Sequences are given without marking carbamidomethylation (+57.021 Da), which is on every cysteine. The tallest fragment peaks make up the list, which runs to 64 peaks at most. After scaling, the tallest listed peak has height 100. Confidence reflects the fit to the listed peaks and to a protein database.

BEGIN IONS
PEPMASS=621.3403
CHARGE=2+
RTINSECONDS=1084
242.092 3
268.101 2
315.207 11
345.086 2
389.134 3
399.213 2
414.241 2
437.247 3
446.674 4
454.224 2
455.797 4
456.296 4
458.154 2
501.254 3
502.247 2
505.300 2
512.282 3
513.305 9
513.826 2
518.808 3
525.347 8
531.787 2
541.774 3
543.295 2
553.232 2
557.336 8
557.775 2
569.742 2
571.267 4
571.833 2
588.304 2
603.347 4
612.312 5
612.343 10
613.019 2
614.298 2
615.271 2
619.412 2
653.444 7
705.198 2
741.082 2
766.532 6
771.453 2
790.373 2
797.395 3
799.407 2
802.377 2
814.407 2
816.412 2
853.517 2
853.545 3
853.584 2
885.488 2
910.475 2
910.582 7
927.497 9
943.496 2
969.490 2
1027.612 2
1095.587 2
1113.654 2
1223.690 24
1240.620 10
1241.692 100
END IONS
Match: ESDGSLKPLPAK
Confidence: high
Modified residues: none; Molecular formula: C54H92N14O19; Calculated monoisotopic mass: 1240.6663 Da; Error: -0.2 ppm; Matched intensity: 57%; Bonds covered: 9 of 11; Measured neutral mass: 1240.666 Da; Residues the ladder does not order: E1-S2, P10-A11
Marked peaks:
y3	315.207
b4	389.134
y9^2+	455.797
y9^2+ isotope	456.296
b5-H2O	458.154
y10^2+	513.305
y5	525.347
precursor-H2O^2+	612.343
y6	653.444
y7	766.532
b8-NH3	797.395
b8	814.407
b9-NH3	910.475
y9	910.582
b9	927.497
b11	1095.587
precursor	1241.692

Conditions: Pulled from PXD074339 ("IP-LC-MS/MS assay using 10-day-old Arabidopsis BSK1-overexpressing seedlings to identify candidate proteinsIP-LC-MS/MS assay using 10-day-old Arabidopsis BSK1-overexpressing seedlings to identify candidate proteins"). Species of origin: Arabidopsis thaliana. The sample: material: seedlings; time: 10 days; extract: anti-GFP immunoprecipitation. Digested with trypsin. For these measurements the instrument was timsTOF Pro and fragmentation was done by CID.